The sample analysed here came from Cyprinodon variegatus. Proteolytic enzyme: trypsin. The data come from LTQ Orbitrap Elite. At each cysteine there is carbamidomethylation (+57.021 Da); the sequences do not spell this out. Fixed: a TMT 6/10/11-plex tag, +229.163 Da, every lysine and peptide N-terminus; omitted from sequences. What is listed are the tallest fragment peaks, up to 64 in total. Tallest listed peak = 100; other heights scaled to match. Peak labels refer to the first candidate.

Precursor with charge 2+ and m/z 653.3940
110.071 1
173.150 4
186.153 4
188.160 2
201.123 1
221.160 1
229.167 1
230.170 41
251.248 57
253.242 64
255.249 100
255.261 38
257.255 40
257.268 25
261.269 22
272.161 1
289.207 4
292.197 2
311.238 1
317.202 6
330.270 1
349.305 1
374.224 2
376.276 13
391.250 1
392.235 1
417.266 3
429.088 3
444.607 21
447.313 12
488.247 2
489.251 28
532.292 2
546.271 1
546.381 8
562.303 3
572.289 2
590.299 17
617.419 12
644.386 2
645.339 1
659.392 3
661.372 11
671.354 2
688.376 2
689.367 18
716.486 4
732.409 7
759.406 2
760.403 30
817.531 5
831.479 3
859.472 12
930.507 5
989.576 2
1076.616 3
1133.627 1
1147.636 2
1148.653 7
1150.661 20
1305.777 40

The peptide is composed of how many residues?
Peptide length = 9 residues.

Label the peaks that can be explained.
376.276,y1
447.313,y2
546.381,y3
617.419,y4
716.486,y5
817.531,y6
989.576,y8
317.202,b1
374.224,b2
489.251,b3
590.299,b4
689.367,b5
760.403,b6
859.472,b7
930.507,b8
572.289,b4-H2O
671.354,b5-H2O
289.207,a1
562.303,a4
661.372,a5
732.409,a6
831.479,a7
644.386,precursor-H2O(2+)
1305.777,precursor
272.161,internal-TVA
230.170,tag ion

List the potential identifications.
1) SGDTVAVAK, 0.99

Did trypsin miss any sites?
None present.

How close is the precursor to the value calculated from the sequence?
By calculation the m/z is 653.3926, which means an error of +2.2 ppm.